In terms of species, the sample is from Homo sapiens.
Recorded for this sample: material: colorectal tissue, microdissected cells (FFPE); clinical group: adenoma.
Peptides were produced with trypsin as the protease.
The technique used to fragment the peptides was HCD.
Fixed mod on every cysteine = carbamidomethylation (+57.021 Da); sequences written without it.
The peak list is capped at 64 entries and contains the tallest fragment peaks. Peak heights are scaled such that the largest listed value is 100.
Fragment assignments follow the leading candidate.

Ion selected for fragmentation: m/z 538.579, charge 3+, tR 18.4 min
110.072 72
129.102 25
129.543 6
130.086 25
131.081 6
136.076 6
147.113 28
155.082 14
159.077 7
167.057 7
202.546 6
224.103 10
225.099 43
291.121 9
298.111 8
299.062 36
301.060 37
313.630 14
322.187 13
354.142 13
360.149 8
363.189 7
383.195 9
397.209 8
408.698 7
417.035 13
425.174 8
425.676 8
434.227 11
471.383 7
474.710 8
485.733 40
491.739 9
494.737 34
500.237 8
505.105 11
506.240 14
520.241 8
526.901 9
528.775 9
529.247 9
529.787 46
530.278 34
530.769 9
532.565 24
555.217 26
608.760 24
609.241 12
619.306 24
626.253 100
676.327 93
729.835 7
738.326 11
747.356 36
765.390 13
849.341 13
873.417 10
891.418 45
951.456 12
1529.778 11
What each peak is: 147.113 (y1 +K), 363.189 (y3 +SE), 434.227 (y4 +A), 619.306 (y6 +GQ), 676.327 (y7 +G), 747.356 (y8 +A), 891.418 (y10 +GS), 494.737 (y11++ +P), 225.099 (b2 +SH), 354.142 (b3 +E), 555.217 (b5 +SN), 626.253 (b6 +A), 313.630 (b6++), 129.102 (y1-H2O), 130.086 (y1-NH3), 408.698 (y9-H2O++), 485.733 (y11-H2O++), 849.341 (b9-H2O), 425.174 (b9-H2O++), 131.081 (internal SA-CO), 155.082 (internal PG), 159.077 (internal SA), 110.072 (immonium H), 425.676 (b9-H2O++ isotope)
Plausible peptides:
- SHESNAPGSAGGQASEK (confidence 99%)
PTMs: none; Formula: C63H100N22O28; Matched intensity: 59%; Backbone bonds with an ion: 11 of 16; Stretches of unproven order: S1-H2, S4-N5, G8-S9, G12-Q13, S15-E16